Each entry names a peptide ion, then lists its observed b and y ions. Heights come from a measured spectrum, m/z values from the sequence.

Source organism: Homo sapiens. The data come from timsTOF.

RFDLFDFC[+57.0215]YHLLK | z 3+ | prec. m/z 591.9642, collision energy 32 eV
Mz: 419.20; h: 42; id: b3
Mz: 490.75; h: 47; id: y7^2
Mz: 510.34; h: 41; id: y4
Mz: 532.29; h: 47; id: b4
Mz: 673.40; h: 29; id: y5
Mz: 679.36; h: 42; id: b5
Mz: 701.31; h: 100; id: b10^2
Mz: 794.38; h: 45; id: b6
Mz: 833.43; h: 56; id: y6
Mz: 941.45; h: 6; id: b7
Mz: 980.50; h: 14; id: y7
Mz: 1095.53; h: 29; id: y8
Mz: 1101.48; h: 25; id: b8

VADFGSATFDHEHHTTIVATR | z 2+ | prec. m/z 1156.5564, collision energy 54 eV
Mz: 276.17; h: 100; id: y2
Mz: 286.14; h: 50; id: b3
Mz: 446.27; h: 31; id: y4
Mz: 559.36; h: 88; id: y5
Mz: 660.40; h: 26; id: y6
Mz: 749.35; h: 57; id: b8
Mz: 898.51; h: 45; id: y8
Mz: 1011.44; h: 84; id: b10
Mz: 1301.67; h: 64; id: y11

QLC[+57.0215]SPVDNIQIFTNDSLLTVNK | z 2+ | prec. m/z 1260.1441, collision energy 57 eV
Mz: 360.22; h: 100; id: y3
Mz: 461.27; h: 64; id: y4
Mz: 574.36; h: 88; id: y5
Mz: 685.33; h: 95; id: b6
Mz: 914.40; h: 38; id: b8
Mz: 1251.66; h: 15; id: y11
Mz: 1268.63; h: 54; id: b11
Mz: 1605.88; h: 42; id: y14

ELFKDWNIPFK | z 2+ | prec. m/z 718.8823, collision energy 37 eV
Mz: 243.13; h: 31; id: b2
Mz: 294.18; h: 70; id: y2
Mz: 390.20; h: 16; id: b3
Mz: 391.23; h: 100; id: y3
Mz: 504.32; h: 20; id: y4
Mz: 518.30; h: 7; id: b4
Mz: 618.36; h: 24; id: y5
Mz: 633.32; h: 15; id: b5
Mz: 804.44; h: 7; id: y6
Mz: 919.47; h: 25; id: y7
Mz: 933.45; h: 28; id: b7
Mz: 1046.53; h: 23; id: b8
Mz: 1047.56; h: 16; id: y8
Mz: 1194.63; h: 38; id: y9

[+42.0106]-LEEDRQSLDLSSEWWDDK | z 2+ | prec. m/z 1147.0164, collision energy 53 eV
Mz: 529.21; h: 85; id: b4
Mz: 685.32; h: 100; id: b5
Mz: 965.40; h: 66; id: y7
Mz: 1013.49; h: 67; id: b8
Mz: 1280.54; h: 70; id: y10
Mz: 1328.63; h: 91; id: b11

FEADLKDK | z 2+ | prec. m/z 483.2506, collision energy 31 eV
Mz: 277.12; h: 41; id: b2
Mz: 390.23; h: 48; id: y3
Mz: 503.32; h: 38; id: y4
Mz: 618.35; h: 45; id: y5
Mz: 689.38; h: 100; id: y6
Mz: 818.43; h: 56; id: y7
Mz: 819.39; h: 70; id: b7

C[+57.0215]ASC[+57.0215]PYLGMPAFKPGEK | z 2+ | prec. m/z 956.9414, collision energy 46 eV
Mz: 232.08; h: 53; id: b2
Mz: 319.11; h: 36; id: b3
Mz: 430.23; h: 44; id: y4
Mz: 479.14; h: 50; id: b4
Mz: 558.32; h: 32; id: y5
Mz: 576.19; h: 23; id: b5
Mz: 705.39; h: 36; id: y6
Mz: 739.25; h: 56; id: b6
Mz: 852.34; h: 33; id: b7
Mz: 873.48; h: 100; id: y8
Mz: 1004.52; h: 7; id: y9
Mz: 1040.40; h: 45; id: b9
Mz: 1061.54; h: 85; id: y10
Mz: 1174.63; h: 59; id: y11
Mz: 1208.49; h: 24; id: b11
Mz: 1434.74; h: 55; id: y13

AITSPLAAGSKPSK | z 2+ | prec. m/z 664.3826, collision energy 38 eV
Mz: 286.18; h: 93; id: b3
Mz: 331.20; h: 68; id: y3
Mz: 459.29; h: 60; id: y4
Mz: 470.26; h: 100; id: b5
Mz: 583.34; h: 70; id: b6
Mz: 603.35; h: 35; id: y6
Mz: 674.38; h: 37; id: y7
Mz: 745.42; h: 84; id: y8
Mz: 858.50; h: 52; id: y9
Mz: 869.47; h: 63; id: b10
Mz: 955.56; h: 33; id: y10
Mz: 1042.59; h: 44; id: y11
Mz: 1143.64; h: 7; id: y12

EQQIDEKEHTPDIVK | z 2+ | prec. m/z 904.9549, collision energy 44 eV
Mz: 246.18; h: 57; id: y2
Mz: 386.17; h: 74; id: b3
Mz: 499.25; h: 48; id: b4
Mz: 571.34; h: 64; id: y5
Mz: 614.28; h: 37; id: b5
Mz: 672.39; h: 100; id: y6
Mz: 809.45; h: 51; id: y7
Mz: 938.49; h: 75; id: y8

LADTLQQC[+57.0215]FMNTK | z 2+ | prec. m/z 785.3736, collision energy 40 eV
Mz: 300.16; h: 78; id: b3
Mz: 401.20; h: 100; id: b4
Mz: 640.31; h: 52; id: y5
Mz: 642.35; h: 46; id: b6
Mz: 770.40; h: 17; id: b7
Mz: 800.34; h: 43; id: y6
Mz: 928.40; h: 39; id: y7
Mz: 1056.46; h: 51; id: y8
Mz: 1169.54; h: 45; id: y9
Mz: 1270.59; h: 48; id: y10
Mz: 1385.62; h: 66; id: y11

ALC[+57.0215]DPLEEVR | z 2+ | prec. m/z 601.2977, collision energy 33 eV
Mz: 345.16; h: 25; id: b3
Mz: 403.23; h: 18; id: y3
Mz: 460.19; h: 29; id: b4
Mz: 532.27; h: 33; id: y4
Mz: 557.24; h: 14; id: b5
Mz: 645.36; h: 14; id: y5
Mz: 742.41; h: 100; id: y6
Mz: 857.44; h: 29; id: y7
Mz: 928.41; h: 12; id: b8
Mz: 1017.47; h: 10; id: y8
Mz: 1027.48; h: 15; id: b9